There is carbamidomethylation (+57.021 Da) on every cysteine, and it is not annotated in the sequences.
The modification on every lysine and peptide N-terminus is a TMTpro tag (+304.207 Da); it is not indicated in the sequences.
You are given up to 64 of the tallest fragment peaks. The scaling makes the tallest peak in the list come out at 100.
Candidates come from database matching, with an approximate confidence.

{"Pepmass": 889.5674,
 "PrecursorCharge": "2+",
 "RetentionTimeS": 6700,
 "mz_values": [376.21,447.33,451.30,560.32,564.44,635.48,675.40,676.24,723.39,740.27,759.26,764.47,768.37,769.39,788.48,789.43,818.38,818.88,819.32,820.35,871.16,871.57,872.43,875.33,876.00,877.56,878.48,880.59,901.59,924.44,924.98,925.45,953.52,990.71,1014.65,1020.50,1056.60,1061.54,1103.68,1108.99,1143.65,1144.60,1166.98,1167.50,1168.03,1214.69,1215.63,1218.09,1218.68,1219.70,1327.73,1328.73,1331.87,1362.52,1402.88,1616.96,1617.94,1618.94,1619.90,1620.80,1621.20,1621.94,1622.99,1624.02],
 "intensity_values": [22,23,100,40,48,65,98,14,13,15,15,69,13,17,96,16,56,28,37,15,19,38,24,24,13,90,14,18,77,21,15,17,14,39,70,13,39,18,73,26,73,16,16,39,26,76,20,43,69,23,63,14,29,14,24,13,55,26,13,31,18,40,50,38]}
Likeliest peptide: AALDLIIEAIK (prob. 65%); or AALDLILEAIK (prob. 30%)
Mass alone cannot separate the I and L versions.
Fragment annotation (top candidate): b1+ at 376.21, b2+ at 447.33, y1+ at 451.30, b3+ at 560.32, y2+ at 564.44, y3+ at 635.48, b4+ at 675.40, b4+ 13C at 676.24, y4+ at 764.47, b5+ at 788.48, b5+ 13C at 789.43, y5+ at 877.56, y5+ 13C at 878.48, precursor-H2O++ at 880.59, b6+ at 901.59, y6+ at 990.71, b7+ at 1014.65, y7+ at 1103.68, b8+ at 1143.65, b8+ 13C at 1144.60, b9+ at 1214.69, b9+ 13C at 1215.63, y8+ at 1218.68, y8+ 13C at 1219.70, b10+ at 1327.73, b10+ 13C at 1328.73, y9+ at 1331.87, y10+ at 1402.88

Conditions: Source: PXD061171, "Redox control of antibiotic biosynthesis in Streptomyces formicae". In terms of species, the sample is from Streptomyces formicae. Experimental condition: material: whole-cell biomass; medium: SFM agar; time: 5 days growth. The digest was prepared with trypsin. Recorded with CID fragmentation (instrument: Orbitrap Eclipse). Fragment m/z values are accurate only to about 0.5.